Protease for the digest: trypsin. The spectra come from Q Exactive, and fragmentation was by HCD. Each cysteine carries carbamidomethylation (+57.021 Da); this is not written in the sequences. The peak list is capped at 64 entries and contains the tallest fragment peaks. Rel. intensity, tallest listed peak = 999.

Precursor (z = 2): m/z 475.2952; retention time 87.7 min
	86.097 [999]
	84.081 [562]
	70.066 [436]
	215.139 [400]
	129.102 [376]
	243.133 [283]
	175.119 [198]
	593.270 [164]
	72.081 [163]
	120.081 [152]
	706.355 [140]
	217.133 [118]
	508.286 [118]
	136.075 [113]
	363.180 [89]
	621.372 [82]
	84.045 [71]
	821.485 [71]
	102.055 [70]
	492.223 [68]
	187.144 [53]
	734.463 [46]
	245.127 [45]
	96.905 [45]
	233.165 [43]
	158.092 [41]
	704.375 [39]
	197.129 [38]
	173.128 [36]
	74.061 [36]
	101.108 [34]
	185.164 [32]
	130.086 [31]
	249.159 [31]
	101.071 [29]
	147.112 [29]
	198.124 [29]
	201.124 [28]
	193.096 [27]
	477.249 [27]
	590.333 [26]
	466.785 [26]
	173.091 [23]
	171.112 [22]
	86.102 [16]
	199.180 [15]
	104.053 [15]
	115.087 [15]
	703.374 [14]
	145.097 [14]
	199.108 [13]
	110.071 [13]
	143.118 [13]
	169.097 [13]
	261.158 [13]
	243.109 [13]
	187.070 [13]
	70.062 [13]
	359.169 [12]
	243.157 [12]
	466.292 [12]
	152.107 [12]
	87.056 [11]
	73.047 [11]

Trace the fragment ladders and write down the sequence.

From precursor m/z 475.2952 and charge 2+, the neutral mass comes to 948.576 Da.

Beginning at water plus a proton (19.018), read the y ions from the C-terminus:
y1 175.119: +156.101 = R
y? 508.286: +333.167 = a gap, perhaps F + W
y? 621.372: +113.086 = L/I
y? 734.463: +113.091 = L/I
y? 821.485: +87.022 = S
Spacing between the final y ion and MH+: 128.10 = K

That gives KSLL<333.167>R; these steps do not settle the rest. Any L could be I.

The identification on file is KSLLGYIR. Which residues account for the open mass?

- GYI: calculated 333.169, observed 333.167
Calculated mass 948.576 Da; observed 948.576 Da.

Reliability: 0.99
Annotation: 84.08 [imm. K-NH3]; 86.10 [imm. L/I]; 101.11 [a1]; 136.08 [imm. Y]; 158.09 [y1-NH3]; 175.12 [y1]; 198.12 [b2-H2O]; 199.11 [b2-NH3]; 466.29 [parent-H2O^2+]; 466.79 [parent-NH3^2+]; 508.29 [y4]; 621.37 [y5]; 734.46 [y6]; 821.49 [y7]